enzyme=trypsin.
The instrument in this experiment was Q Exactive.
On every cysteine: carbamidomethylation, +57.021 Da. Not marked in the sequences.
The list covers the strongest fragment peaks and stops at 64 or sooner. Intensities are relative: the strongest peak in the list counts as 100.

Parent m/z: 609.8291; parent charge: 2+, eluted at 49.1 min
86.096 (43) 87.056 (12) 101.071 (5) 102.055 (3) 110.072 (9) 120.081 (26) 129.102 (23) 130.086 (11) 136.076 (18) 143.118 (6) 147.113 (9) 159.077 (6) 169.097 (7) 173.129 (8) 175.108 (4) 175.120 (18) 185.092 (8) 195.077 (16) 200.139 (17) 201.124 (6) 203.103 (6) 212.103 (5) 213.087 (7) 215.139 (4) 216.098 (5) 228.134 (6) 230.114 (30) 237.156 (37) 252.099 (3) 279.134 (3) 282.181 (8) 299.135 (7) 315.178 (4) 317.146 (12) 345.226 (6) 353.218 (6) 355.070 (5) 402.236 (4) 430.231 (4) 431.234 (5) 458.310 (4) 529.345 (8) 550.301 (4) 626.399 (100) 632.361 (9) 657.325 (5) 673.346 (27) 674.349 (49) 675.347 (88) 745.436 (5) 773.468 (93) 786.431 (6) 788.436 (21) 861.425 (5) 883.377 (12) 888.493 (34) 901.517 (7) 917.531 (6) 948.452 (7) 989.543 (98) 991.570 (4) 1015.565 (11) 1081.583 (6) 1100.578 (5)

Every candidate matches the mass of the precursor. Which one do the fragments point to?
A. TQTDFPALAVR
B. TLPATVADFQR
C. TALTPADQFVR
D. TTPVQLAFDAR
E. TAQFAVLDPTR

Which one? A, TQTDFPALAVR. Count of matched b and y ions: 9 for A, 2 for B, 1 for C, 2 for D and 1 for E.

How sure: 0.99
Peaks accounted for:
ion	m/z
immonium L/I	86.10
immonium Q	101.07
immonium F	120.08
internal PA	169.10
y1	175.12
b2-H2O	212.10
b2-NH3	213.09
b2	230.11
internal PAL	282.18
y3	345.23
internal PALA	353.22
y4	458.31
y5	529.35
y10-H2O++	550.30
y6	626.40
y7	773.47
y8	888.49
y9	989.54
y10-NH3	1100.58
Looks chimeric with: TTNLLPAICGR/2 at m/z 608.33, with b2 203.10, b3 317.15, b4 430.23, y6 673.35, y7 786.43